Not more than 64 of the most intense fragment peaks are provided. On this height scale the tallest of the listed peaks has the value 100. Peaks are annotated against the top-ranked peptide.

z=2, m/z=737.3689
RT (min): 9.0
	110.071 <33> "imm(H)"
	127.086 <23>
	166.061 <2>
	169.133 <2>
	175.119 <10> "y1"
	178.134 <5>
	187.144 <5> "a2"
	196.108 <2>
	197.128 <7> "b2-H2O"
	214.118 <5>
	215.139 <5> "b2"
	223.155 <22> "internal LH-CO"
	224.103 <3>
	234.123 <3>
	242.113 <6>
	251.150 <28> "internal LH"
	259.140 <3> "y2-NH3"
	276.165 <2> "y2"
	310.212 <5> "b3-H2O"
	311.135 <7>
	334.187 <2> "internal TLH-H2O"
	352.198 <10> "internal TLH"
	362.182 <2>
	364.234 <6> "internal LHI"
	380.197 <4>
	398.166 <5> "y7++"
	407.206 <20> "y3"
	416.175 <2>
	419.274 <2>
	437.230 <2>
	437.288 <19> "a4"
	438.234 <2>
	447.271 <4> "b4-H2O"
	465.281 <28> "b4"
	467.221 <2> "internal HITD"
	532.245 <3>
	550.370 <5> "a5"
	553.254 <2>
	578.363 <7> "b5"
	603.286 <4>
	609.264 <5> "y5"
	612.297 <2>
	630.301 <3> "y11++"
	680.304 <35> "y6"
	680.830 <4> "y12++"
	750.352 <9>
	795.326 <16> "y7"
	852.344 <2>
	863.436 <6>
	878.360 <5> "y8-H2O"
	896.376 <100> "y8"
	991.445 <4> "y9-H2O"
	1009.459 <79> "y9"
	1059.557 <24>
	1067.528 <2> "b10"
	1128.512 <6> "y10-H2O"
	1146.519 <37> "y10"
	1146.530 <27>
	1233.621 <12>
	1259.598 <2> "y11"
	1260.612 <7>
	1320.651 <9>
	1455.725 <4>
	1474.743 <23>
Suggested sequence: ITLHITDASDMTR (almost certain)
PTMs: none
Formula: C61H104N18O22S
Share of listed intensity explained: 72%
Backbone bonds with an ion: 11 of 12
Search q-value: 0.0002
Measured neutral mass: 1472.723 Da

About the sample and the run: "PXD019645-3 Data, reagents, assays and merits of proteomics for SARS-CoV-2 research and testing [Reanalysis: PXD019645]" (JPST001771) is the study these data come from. Proteins were proteolysed with trypsin. Instrument | Orbitrap Fusion Lumos.